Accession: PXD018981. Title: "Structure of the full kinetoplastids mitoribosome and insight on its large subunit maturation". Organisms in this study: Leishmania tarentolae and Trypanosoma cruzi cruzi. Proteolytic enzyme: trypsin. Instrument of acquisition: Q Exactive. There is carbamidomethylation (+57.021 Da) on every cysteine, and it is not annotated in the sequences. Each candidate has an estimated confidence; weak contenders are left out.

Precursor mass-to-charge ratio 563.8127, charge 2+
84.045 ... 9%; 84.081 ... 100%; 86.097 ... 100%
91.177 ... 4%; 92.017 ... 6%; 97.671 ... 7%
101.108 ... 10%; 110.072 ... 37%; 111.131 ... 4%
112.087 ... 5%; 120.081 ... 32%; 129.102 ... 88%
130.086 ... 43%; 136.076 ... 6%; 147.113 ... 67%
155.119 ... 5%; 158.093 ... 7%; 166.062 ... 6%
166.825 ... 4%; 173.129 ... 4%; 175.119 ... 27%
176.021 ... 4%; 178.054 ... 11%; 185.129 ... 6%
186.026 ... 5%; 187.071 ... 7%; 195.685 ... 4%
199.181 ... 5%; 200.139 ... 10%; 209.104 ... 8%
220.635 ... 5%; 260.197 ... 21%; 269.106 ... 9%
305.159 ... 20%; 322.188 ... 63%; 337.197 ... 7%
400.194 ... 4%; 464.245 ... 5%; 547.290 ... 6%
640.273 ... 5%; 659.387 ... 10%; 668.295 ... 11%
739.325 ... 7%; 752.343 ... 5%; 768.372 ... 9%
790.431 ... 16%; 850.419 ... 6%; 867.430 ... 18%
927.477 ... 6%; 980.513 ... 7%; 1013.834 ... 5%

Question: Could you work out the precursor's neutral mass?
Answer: Multiplying (m/z − 1.00728) by 2 gives a neutral mass of 1125.611 Da.

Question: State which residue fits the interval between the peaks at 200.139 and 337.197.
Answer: A gap of 137.058 fits histidine (H), residue mass 137.059.

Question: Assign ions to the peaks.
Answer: y1 +K 147.113, y2 +I 260.197, y5 +WNV 659.387, y6 +M 790.431, y7 +H 927.477, y7(2+) 464.245, b2 +KA 200.139, b3 +H 337.197, b7 867.430, b8 +I 980.513, y1-H2O 129.102, y1-NH3 130.086, a1 101.108, internal AH 209.104, internal HM 269.106, imm. K-NH3 84.081, imm. L/I 86.097, imm. H 110.072

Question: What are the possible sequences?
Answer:
1. KAHMWNVIK (0.99)

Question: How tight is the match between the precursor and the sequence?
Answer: Taking 563.8131 as the calculated m/z, the error equals -0.8 ppm.

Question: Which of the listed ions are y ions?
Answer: y1, y2, y5, y6 and y7.

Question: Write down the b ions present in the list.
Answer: b2, b3, b7 and b8.